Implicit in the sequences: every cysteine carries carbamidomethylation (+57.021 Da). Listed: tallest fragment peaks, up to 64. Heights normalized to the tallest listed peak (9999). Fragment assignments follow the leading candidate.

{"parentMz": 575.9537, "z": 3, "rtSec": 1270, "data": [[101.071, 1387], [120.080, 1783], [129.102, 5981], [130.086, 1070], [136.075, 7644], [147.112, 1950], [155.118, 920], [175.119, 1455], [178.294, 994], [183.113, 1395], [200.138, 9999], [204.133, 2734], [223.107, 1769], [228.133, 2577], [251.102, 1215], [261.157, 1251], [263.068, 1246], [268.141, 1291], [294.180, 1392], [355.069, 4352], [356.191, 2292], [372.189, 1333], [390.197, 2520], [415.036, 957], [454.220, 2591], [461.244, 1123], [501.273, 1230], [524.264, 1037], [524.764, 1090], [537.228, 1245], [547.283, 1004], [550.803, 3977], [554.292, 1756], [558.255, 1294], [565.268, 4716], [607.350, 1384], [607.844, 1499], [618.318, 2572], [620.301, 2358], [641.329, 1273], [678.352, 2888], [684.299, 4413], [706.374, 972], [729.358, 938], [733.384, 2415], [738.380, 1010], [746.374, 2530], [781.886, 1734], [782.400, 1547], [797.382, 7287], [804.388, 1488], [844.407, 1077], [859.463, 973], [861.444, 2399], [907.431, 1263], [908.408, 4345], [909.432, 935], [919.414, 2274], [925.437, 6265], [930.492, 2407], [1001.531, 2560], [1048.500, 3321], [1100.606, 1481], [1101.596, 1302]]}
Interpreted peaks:
- y1 +R, 175.119
- y4 +EKN[Deamidated], 547.283
- y5 +A, 618.318
- y6 +Q, 746.374
- y7 +I, 859.463
- y8 +A, 930.492
- y9 +A, 1001.531
- y9^2, 501.273
- y10 +V, 1100.606
- y10^2, 550.803
- y11^2 +I, 607.350
- y13^2 +DM[Oxidation], 738.380
- y14^2 +S, 781.886
- b2 +YS, 251.102
- y6-17, 729.358
- a2, 223.107
- Q immonium, 101.071
- Y immonium, 136.075
Top candidate: YSDM[Oxidation]IVAAIQAEKN[Deamidated]R, high, 98%
Mods: oxidation on M4 and deamidation on N14; Molecular formula: C73H120N20O26S; Calculated monoisotopic mass: 1724.8403 Da; Cleavages seen: 11 of 14; Species: Homo sapiens; Residues the ladder does not order: D3-M4, E12-N14

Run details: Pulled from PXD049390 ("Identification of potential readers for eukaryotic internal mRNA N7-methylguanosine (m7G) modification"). Taxonomy: Homo sapiens. Protein digestion was performed with trypsin. Measurements were performed with Orbitrap Fusion Lumos as the instrument.